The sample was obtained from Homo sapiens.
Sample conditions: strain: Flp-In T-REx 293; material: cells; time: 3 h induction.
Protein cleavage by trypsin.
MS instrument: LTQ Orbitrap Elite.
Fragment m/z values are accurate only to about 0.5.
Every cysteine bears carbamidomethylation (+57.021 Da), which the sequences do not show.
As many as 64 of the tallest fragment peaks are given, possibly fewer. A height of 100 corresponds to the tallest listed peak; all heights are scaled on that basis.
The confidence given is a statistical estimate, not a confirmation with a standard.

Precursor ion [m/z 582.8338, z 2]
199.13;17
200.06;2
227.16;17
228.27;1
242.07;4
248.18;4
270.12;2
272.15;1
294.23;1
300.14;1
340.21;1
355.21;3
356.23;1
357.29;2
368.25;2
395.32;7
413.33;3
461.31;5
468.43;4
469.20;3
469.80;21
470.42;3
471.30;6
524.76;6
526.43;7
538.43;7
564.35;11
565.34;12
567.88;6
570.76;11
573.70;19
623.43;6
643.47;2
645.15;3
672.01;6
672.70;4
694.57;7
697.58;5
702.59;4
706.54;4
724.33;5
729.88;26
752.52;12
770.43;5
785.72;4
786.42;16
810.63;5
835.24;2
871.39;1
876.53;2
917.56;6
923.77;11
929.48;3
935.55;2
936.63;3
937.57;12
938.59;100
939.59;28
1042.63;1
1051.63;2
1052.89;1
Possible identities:
* IIWEDIFPK[Label:2H(4)], confident
PTMs: a SILAC label on K9 | Theoretical neutral mass: 1163.6529 Da | Error: +0.2 ppm | Matched intensity: 51% | Protein match: Glycogen debranching enzyme (AGL, P35573) | Order not fixed by the main ion series: D5-I6, P8-K9
Peaks accounted for:
199.13;17 a2
200.06;2 ?
227.16;17 b2
228.27;1 ?
242.07;4 ?
248.18;4 y2
270.12;2 ?
272.15;1 ?
294.23;1 ?
300.14;1 ?
340.21;1 ?
355.21;3 ?
356.23;1 ?
357.29;2 ?
368.25;2 ?
395.32;7 ?
413.33;3 b3
461.31;5 ?
468.43;4 ?
469.20;3 ?
469.80;21 y7^2+
470.42;3 ?
471.30;6 ?
524.76;6 ?
526.43;7 y8^2+
538.43;7 ?
564.35;11 ?
565.34;12 ?
567.88;6 ?
570.76;11 ?
573.70;19 precursor-H2O^2+
623.43;6 y5
643.47;2 ?
645.15;3 ?
672.01;6 ?
672.70;4 ?
694.57;7 ?
697.58;5 ?
702.59;4 ?
706.54;4 ?
724.33;5 ?
729.88;26 ?
752.52;12 y6
770.43;5 b6
785.72;4 ?
786.42;16 ?
810.63;5 ?
835.24;2 ?
871.39;1 ?
876.53;2 ?
917.56;6 b7
923.77;11 ?
929.48;3 ?
935.55;2 ?
936.63;3 ?
937.57;12 ?
938.59;100 y7
939.59;28 y7 M+1
1042.63;1 ?
1051.63;2 ?
1052.89;1 ?